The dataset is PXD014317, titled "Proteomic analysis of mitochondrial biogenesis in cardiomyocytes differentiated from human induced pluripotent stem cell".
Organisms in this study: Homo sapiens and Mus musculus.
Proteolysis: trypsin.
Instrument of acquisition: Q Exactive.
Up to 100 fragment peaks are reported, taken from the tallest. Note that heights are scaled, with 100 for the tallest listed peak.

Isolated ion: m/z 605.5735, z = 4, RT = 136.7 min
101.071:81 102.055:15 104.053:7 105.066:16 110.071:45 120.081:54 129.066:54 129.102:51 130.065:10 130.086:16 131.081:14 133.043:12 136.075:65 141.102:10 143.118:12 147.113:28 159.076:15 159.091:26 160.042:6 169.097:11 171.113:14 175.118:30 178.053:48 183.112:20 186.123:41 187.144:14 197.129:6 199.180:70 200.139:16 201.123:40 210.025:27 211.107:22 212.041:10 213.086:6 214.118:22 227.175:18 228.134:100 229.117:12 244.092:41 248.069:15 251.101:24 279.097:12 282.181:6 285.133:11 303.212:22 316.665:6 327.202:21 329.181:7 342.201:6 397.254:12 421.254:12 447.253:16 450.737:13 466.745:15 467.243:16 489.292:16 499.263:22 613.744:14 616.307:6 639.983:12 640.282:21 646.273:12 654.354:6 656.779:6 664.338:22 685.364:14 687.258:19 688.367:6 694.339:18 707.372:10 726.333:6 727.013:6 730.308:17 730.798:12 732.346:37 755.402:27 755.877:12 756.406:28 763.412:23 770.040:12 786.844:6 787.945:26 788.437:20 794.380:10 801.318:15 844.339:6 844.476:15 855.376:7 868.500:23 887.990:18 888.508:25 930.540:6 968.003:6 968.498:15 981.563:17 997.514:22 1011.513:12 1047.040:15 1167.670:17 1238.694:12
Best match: INVASC(cam)SLGAAHASVILTQEHLK (0.99)
Theoretical neutral mass: 2418.2689 Da | Intensity explained: 29% | Backbone bonds with an ion: 13 of 22 | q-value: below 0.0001 | Protein match: Isobutyryl-CoA dehydrogenase, mitochondrial (Acad8, Q9D7B6) | Position in protein: 276-298 | Protein's organism: Mus musculus | Stretches of unproven order: I1-N2, L8-H12, S14-V15, Q19-E20, H21-L22
Fragment matches:
* 101.071 = Imm-Q
* 102.055 = Imm-E
* 110.071 = Imm-H
* 129.102 = y1-H2O+
* 130.086 = y1-NH3+
* 133.043 = Imm-C(cam)
* 147.113 = y1+
* 200.139 = a2+
* 211.107 = b2-NH3+
* 228.134 = b2+
* 327.202 = b3+
* 329.181 = int SLGA
* 397.254 = y3+
* 654.354 = y5+
* 755.402 = y6+
* 844.476 = y16++
* 887.990 = y17++
* 968.003 = y18++
* 981.563 = y8+
* 1011.513 = y19++
* 1047.040 = y20++
* 1167.670 = y10+
* 1238.694 = y11+